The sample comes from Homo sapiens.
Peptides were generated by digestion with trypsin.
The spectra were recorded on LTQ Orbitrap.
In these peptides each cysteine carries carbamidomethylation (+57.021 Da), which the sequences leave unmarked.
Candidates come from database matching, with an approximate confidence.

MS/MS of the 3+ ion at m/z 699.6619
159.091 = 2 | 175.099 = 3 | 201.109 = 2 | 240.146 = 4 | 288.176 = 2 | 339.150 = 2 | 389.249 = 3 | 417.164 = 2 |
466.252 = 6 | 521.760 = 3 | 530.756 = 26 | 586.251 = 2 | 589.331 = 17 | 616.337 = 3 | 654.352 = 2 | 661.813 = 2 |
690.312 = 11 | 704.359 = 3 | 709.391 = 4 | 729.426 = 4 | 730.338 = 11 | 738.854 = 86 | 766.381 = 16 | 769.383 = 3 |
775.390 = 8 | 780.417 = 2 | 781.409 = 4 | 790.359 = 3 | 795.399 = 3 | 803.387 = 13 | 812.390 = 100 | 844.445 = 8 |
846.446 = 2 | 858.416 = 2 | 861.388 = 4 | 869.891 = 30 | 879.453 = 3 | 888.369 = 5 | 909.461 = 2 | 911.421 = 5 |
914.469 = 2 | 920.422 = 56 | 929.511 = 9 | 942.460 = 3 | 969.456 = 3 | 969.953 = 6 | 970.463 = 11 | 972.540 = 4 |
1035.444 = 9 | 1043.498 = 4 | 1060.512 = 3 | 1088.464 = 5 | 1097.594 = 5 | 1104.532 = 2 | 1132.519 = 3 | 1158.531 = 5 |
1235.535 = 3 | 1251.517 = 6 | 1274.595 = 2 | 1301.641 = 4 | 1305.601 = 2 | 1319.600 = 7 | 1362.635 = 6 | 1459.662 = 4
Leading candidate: GTVTDFPGFDERADAETLR
Certainty: 99%
Precursor mass error: -8.2 ppm
Explained intensity: 68%
Bond coverage: 11 of 18
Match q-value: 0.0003
Species: Homo sapiens
Precursor neutral mass: 2095.964 Da
Assigned peaks: y14²⁺ at 812.390 | y13²⁺ at 738.854 | y16²⁺ at 920.422 | y15²⁺ at 869.891 | y5 at 589.331 | y14-H2O²⁺ at 803.387 | y17²⁺ 13C at 970.463 | y13-NH3²⁺ at 730.338 | y7 at 775.390 | y17²⁺ at 969.953 | y12-NH3 at 1362.635 | y8²⁺ at 466.252 | y16-H2O²⁺ at 911.421 | y10-NH3 at 1158.531 | y13-NH3 at 1459.662 | y15-NH3²⁺ at 861.388 | y9-NH3 at 1043.498 | y9-H2O²⁺ at 521.760 | y3 at 389.249 | y6 at 704.359 | b15²⁺ at 790.359 | b12²⁺ at 661.813 | y8-NH3 at 914.469 | int DAET at 417.164 | y11-NH3 at 1305.601
Probable second peptide in the scan: AVTELGRPDAEYWNSQKDILEQAR, charge 4, m/z 698.10; its peaks: y5 at 616.337 | y6 at 729.426 | y7 at 844.445 | y8 at 972.540